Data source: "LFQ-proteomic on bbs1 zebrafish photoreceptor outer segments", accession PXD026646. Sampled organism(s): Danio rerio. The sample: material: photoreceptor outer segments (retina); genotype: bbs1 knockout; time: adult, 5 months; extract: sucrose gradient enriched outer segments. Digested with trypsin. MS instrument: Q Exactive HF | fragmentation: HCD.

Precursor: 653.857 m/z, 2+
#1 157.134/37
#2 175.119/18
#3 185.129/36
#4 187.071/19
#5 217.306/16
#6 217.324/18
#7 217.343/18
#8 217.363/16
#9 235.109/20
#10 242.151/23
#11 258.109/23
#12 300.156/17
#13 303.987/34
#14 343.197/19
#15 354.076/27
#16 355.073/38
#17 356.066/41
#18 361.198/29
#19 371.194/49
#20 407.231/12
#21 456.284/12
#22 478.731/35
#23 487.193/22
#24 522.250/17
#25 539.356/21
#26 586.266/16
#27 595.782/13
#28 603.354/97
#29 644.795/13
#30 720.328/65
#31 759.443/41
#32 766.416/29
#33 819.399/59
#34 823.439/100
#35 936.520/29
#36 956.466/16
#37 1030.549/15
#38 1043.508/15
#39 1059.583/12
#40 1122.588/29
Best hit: IAGEIGYPVM[+15.9949]IK (confidence 99%)
Calculated monoisotopic mass: 1305.7003 Da
Intensity explained: 48%
From protein: Propionyl-CoA carboxylase alpha chain, mitochondrial (pcca, Q6DGE2)
Position in protein: 189-200
Organism: Danio rerio
Stretches of unproven order: I1-A2, P8-V9, M10-K12
Fragment assignments:
a2: 157.134
b2: 185.129
b3: 242.151
internal AGE: 258.109
internal GEI: 300.156
a4: 343.197
b4: 371.194
y3: 407.231
y5-CH4SO: 539.356
y5: 603.354
y7-CH4SO: 759.443
y6: 766.416
y7: 823.439
y8: 936.520
y10: 1122.588